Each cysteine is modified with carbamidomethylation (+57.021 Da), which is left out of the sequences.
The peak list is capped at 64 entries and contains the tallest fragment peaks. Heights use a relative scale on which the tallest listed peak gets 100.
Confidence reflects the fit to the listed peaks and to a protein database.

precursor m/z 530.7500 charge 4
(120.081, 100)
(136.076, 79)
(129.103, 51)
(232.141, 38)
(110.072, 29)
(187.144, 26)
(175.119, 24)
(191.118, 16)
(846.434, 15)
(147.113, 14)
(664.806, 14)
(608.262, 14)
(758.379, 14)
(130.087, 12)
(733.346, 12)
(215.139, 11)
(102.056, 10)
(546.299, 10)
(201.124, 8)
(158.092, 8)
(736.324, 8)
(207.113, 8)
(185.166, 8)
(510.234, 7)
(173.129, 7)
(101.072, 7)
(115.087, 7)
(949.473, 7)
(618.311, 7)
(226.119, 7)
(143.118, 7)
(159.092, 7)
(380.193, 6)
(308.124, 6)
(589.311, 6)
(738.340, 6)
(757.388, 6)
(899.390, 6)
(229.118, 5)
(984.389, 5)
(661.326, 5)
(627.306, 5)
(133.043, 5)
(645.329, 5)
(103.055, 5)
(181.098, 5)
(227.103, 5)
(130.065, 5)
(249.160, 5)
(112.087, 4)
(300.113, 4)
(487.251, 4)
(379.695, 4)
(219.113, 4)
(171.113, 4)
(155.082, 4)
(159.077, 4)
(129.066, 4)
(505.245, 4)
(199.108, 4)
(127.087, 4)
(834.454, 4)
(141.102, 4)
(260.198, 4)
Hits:
1. KETGAASFLCRYPEYDGR, 99%
Molecular formula: C92H138N26O30S
Calculated monoisotopic mass: 2118.9793 Da
Mass error: -4.0 ppm
Explained intensity: 49%
Backbone bonds with an ion: 9 of 17
Protein: Tripeptidyl-peptidase 2 (TPP2, P29144)
Position in protein: 19-36
Taxon: Homo sapiens
Precursor neutral mass: 2118.971 Da
Order not fixed by the main ion series: K1-A5, A6-S7, C10-R11, P13-E14, Y15-D16
Interpreted peaks: 175.119 is y(1); 232.141 is y(2); 510.234 is y(4); 736.324 is y(6); 899.390 is y(7); 608.262 is y(9)^2; 664.806 is y(10)^2; 738.340 is y(11)^2; 487.251 is b(5); 645.329 is b(7); 158.092 is y(1)-17; 627.306 is b(7)-18; 101.072 is int(GA-28); 129.066 is int(GA); 159.077 is int(TG); 199.108 is int(PE-28); 227.103 is int(PE); 102.056 is imm(E); 112.087 is imm(R-17); 120.081 is imm(F); 133.043 is imm(C(cam)); 136.076 is imm(Y)

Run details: The sample comes from Homo sapiens. Sample conditions: material: peripheral blood mononuclear cells; treatment: untreated control; extract: cytoplasmic proteins; method: LC-MS/MS, Q Exactive. Digestion enzyme: trypsin. The spectra were recorded with HCD fragmentation.